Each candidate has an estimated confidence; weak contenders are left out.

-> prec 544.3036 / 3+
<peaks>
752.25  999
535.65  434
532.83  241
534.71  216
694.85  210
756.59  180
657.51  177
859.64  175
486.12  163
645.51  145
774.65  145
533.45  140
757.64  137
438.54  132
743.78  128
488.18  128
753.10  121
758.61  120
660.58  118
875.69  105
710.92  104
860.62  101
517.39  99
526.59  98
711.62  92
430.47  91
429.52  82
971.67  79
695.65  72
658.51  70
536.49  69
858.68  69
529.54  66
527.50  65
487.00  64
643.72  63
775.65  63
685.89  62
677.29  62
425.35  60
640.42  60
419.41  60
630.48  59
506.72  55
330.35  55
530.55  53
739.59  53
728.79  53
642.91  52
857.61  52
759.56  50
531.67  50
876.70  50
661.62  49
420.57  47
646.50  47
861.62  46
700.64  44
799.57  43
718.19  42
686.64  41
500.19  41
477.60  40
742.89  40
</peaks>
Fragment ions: 660.58 -> y5; 774.65 -> y6 +N; 875.69 -> y7 +T; 438.54 -> y7++; 488.18 -> y8++ +V; 630.48 -> y11++ +EGV; 752.25 -> y13++ +NE; 657.51 -> b6; 756.59 -> b7 +V; 857.61 -> b8 +T; 971.67 -> b9 +N; 640.42 -> b6-NH3; 429.52 -> b8++ or y7-H2O++; 694.85 -> b12++ or y12++; 658.51 -> b6 isotope; 661.62 -> y5 isotope; 775.65 -> y6 isotope; 876.70 -> y7 isotope
Candidates, best first:
* KNEEGVVTNLFRPK, 0.99
Molecular formula: C72H119N21O22
Calculated mass: 1629.8839 Da
Precursor mass error: +3.1 ppm
Order taken from the database: N2-E3, E4-V6, L10-K14

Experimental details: Species of origin: Selaginella moellendorffii. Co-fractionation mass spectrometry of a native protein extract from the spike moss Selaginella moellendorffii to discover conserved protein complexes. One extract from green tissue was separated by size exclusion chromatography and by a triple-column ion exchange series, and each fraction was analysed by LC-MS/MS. Experimental condition: run type: fraction series; material: green tissue; extract: native protein extract, size exclusion chromatography; fraction: SEC fraction 26. Protease for the digest: trypsin. Measured on Orbitrap Fusion Lumos. Low-resolution MS/MS; allow 0.5 m/z on fragment masses.